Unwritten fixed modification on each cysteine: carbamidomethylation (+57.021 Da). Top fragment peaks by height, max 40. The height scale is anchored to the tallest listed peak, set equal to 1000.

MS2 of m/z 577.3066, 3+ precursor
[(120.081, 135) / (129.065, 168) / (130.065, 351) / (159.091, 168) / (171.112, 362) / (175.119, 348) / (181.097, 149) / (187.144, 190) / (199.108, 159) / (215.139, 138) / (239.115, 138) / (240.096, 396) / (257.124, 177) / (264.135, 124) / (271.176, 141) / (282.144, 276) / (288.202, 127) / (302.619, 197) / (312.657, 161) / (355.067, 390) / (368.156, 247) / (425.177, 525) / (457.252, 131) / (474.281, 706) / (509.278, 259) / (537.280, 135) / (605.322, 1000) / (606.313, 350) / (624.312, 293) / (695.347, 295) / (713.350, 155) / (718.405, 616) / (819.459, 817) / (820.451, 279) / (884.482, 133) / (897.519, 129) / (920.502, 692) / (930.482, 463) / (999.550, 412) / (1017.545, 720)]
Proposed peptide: QQQGLSAPTTLMWLR - high
Modifications: none
Elemental formula: C76H124N22O22S
Mass error: -0.1 ppm
Share of listed intensity explained: 75%
Bond coverage: 9 of 14
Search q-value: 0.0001
From protein: Nephrocystin 3-like N-terminal domain-containing protein (ASPBRDRAFT_162737, A0A1L9U5M6)
Protein positions: 1459-1473
Neutral mass: 1728.898 Da
Order not fixed by the main ion series: Q3-A7
Labelled peaks: 159.091: immonium W; 171.112: internal GL; 175.119: y1; 181.097: internal PT-H2O; 187.144: internal TL-CO; 199.108: internal PT; 215.139: internal TL; 239.115: b2-H2O; 240.096: b2-NH3; 257.124: b2; 271.176: y2-NH3; 288.202: y2; 368.156: b3-NH3; 425.177: b4-NH3; 457.252: y3-NH3; 474.281: y3; 509.278: y8++; 537.280: b5-H2O; 605.322: y4; 624.312: b6-H2O; 695.347: b7-H2O; 713.350: b7; 718.405: y5; 819.459: y6; 920.502: y7; 999.550: y8-H2O; 1017.545: y8

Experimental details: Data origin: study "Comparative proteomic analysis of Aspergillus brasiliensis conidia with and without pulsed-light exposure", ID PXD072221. organism=Aspergillus brasiliensis CBS 101740. Conditions of this sample: strain: CBS 101740; material: conidia; treatment: untreated control; dose: 0 J/cm2. Digestion: trypsin. Measurements were performed with Q Exactive HF as the instrument.